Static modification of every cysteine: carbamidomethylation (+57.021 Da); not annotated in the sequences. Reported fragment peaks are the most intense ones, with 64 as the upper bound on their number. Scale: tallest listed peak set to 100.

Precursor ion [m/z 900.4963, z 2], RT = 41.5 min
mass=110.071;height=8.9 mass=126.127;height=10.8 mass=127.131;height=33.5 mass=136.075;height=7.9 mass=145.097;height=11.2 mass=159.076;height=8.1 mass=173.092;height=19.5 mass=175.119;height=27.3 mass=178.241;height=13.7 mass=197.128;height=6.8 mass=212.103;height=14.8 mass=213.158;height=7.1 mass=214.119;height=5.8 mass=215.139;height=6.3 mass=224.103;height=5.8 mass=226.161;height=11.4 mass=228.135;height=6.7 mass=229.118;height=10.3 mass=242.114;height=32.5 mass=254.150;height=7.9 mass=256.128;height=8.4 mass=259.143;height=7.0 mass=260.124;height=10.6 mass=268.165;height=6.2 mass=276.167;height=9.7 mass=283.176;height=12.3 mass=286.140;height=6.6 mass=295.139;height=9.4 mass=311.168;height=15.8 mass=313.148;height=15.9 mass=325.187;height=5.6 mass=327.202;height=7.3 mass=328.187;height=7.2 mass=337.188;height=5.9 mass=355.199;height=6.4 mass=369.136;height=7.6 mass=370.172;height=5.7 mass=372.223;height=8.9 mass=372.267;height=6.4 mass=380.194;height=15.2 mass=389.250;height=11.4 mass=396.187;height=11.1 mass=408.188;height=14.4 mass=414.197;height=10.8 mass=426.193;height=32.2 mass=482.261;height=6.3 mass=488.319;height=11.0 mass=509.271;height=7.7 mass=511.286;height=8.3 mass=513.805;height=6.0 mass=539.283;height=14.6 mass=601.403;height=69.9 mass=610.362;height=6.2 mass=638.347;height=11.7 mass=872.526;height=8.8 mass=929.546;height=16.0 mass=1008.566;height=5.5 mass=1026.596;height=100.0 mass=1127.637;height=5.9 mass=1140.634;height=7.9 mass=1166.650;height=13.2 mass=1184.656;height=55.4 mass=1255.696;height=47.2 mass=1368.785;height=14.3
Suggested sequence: TATGTLAGTPGGVDLVLTR, 0.99
Modified residues: none
Elemental formula: C77H134N22O27
Error: -0.5 ppm
Matched intensity: 65%
Backbone bonds with an ion: 13 of 18
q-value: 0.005
Protein: SRPBCC family protein (KCV87_07260, A0AA45R5E3)
Residues: 4-22
Protein's organism: Actinosynnema pretiosum
Observed mass: 1798.978 Da
Matched peaks: a2 at 145.097; internal-TG at 159.076; b2 at 173.092; y1 at 175.119; internal-TL-H2O at 197.128; internal-PGG at 212.103; internal-LV at 213.158; internal-GGV at 214.119; internal-TL at 215.139; internal-DL at 229.118; internal-TGT-H2O at 242.114; b3-H2O at 256.128; y2-NH3 at 259.143; internal-TGT at 260.124; y2 at 276.167; b4-H2O at 313.148; internal-VDL at 328.187; y3-NH3 at 372.223; y3 at 389.250; b5-H2O at 414.197; y4 at 488.319; y10 2+ at 513.805; internal-PGGVDL at 539.283; y5 at 601.403; y8 at 872.526; y9 at 929.546; y10 at 1026.596; y11 at 1127.637; y12-H2O at 1166.650; y12 at 1184.656; y13 at 1255.696; y14 at 1368.785

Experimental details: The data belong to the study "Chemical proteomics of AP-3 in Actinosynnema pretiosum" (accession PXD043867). The material is from Actinosynnema pretiosum. Protein cleavage by trypsin. Acquisition details: instrument Orbitrap Fusion Lumos, fragmentation HCD.